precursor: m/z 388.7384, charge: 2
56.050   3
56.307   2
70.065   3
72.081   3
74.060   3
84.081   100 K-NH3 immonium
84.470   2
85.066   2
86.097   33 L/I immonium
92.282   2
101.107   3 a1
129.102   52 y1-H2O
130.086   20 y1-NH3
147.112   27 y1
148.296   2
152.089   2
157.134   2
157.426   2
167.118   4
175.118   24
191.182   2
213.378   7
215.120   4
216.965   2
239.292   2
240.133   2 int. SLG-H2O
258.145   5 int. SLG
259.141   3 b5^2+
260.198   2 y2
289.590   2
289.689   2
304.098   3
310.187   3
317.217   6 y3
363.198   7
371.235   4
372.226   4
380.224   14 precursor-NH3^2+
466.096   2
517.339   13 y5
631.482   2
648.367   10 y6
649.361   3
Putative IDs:
#1 KMSLGIK [95%]
Molecular formula: C34H65N9O9S
Monoisotopic mass: 775.4626 Da
Precursor mass error: -0.4 ppm
Share of listed intensity explained: 73%
Bonds covered: 5 of 6
Order taken from the database: S3-L4

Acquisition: Derived from Maribacter sp. MAR_2009_72. Conditions of this sample: strain: MAR_2009_72 (DSM 29384); material: cells; medium: HaHa_100V with 0.3 g/L casamino acids; treatment: galactose; dose: 2 g/L; time: harvest at OD600 0.25. The digestion used trypsin. The measurements used Q Exactive HF as the mass spectrometer and HCD for fragmentation.